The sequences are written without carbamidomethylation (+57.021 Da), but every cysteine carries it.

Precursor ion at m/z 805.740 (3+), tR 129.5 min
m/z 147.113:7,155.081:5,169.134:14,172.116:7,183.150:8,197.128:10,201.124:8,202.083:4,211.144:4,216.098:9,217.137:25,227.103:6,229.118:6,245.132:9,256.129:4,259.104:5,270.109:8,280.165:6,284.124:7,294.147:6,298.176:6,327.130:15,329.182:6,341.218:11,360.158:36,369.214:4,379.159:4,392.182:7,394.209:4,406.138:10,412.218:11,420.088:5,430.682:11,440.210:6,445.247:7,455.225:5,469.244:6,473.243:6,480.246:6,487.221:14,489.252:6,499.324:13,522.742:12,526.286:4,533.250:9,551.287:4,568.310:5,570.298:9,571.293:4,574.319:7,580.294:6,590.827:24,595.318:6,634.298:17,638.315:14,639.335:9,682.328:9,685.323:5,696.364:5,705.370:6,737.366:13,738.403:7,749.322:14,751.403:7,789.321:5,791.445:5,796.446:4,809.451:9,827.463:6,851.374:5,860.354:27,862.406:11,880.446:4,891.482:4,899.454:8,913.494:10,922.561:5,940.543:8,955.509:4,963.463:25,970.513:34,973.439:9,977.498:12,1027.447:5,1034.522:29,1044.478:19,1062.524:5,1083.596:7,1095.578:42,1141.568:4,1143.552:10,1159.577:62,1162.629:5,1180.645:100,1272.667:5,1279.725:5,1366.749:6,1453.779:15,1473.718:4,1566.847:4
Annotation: 533.250 y4; 634.298 y5 +T; 749.322 y6 +D; 862.406 y7 +L; 963.463 y8 +T; 1062.524 y9 +V; 1159.577 y10 +P; 580.294 y10++; 1272.667 y11 +L; 913.494 y18++; 202.083 b2 +NS; 259.104 b3 +G; 406.138 b4 +M[Oxidation]; 789.321 b9; 860.354 b10 +A; 973.439 b11 +I; 1044.478 b12 +A; 1143.552 b13 +V; 570.298 y5-CH4SO; 685.323 y6-CH4SO; 899.454 y8-CH4SO; 1095.578 y10-CH4SO; 1141.568 y10-H2O; 571.293 y10-H2O++; 1027.447 b12-NH3; 216.098 SGA internal; 280.165 PVT-H2O internal; 298.176 PVT internal; 455.225 PSGAAA internal; 526.286 PVTLD internal
Top candidate: NSGM[Oxidation]PSGAAAIAVLPVTLDTPM[Oxidation]NR [very strong]
Calculated mass: 2414.1934 Da | Explained intensity: 34% | Bond coverage: 16 of 23 | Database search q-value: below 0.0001 | From protein: Dihydropteridine reductase (Qdpr, P11348) | Protein positions: 165-188 | Precursor neutral mass: 2414.198 Da | Residues whose order the peaks leave open: N1-S2, P5-S6, G7-A9, P21-R24
Likely interfering peptide: MLDLYSQISSVPIGYNHPALAK, 3+, precursor 806.42. Ions: 147.113 y1; 245.132 b2; 360.158 b3; 473.243 b4; 499.324 y5; 970.513 y9; 1083.596 y10; 1180.645 y11; 1366.749 y13; 1453.779 y14

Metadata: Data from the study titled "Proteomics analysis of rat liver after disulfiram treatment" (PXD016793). Species: Rattus norvegicus. The protein sample was treated with trypsin for digestion. Acquired on Q Exactive with HCD.